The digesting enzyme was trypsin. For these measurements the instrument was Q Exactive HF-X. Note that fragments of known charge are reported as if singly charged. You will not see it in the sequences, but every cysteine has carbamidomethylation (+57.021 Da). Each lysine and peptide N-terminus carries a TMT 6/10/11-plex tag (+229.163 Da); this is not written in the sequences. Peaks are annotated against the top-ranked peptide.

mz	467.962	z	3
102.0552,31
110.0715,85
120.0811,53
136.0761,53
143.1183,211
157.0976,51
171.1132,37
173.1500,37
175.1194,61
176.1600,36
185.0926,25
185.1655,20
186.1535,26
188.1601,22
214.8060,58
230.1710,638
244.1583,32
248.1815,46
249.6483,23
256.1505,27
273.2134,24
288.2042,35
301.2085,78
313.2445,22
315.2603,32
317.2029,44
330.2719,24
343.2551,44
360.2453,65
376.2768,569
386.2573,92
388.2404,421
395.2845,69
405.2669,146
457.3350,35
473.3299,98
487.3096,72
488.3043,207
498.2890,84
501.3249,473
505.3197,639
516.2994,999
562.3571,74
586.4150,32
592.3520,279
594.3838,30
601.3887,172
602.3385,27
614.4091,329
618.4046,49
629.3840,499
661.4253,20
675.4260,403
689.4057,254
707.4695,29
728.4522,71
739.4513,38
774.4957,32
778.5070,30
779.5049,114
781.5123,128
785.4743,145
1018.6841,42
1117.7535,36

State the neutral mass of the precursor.
Subtract 1.00728 from the m/z and multiply the result by 3: 1400.864 Da.

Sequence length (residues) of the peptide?
9 amino acid residues.

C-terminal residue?
That is lysine (K).

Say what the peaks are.
376.2768,y1 +K
505.3197,y2 +E
592.3520,y3 +S
689.4057,y4 +P
317.2029,b1 +S
388.2404,b2 +A
501.3249,b3 +I
614.4091,b4 +L
487.3096,y2-H2O
244.1583,y2-H2O^2
360.2453,a2
473.3299,a3
586.4150,a4
102.0552,E immonium
230.1710,whole tag

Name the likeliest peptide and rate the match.
SAILVPSEK
Probability: 0.99

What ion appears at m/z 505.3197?
The peak at m/z 505.3197 is assigned to y2, which represents the last 2 residues (EK), charge 1+.